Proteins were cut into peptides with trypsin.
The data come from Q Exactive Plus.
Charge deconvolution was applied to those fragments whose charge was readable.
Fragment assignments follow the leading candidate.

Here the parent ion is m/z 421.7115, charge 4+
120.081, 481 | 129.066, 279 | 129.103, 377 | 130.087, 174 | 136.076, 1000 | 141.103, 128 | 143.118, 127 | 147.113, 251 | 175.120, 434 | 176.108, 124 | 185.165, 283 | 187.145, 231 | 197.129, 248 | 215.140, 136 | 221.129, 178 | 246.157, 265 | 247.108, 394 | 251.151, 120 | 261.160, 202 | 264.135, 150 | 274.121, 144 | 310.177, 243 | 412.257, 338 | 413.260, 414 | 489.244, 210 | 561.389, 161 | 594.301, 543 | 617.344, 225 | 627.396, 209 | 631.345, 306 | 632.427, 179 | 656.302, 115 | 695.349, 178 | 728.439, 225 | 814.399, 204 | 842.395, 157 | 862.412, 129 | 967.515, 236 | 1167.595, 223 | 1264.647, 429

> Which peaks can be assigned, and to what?
* 147.113 = y1 +K
* 310.177 = y2 +Y
* 617.344 = y5 +GHL
* 967.515 = y8 +HNV
* 1167.595 = y10 +AE
* 1264.647 = y11 +P
* 129.066 = b2 +GA
* 129.103 = y1-H2O
* 130.087 = y1-NH3
* 136.076 = Imm-Y

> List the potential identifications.
GAQYPAEHNVGHLYK
Confidence: 99%
Runners-up: n/a

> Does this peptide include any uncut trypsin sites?
Missed cleavages: none.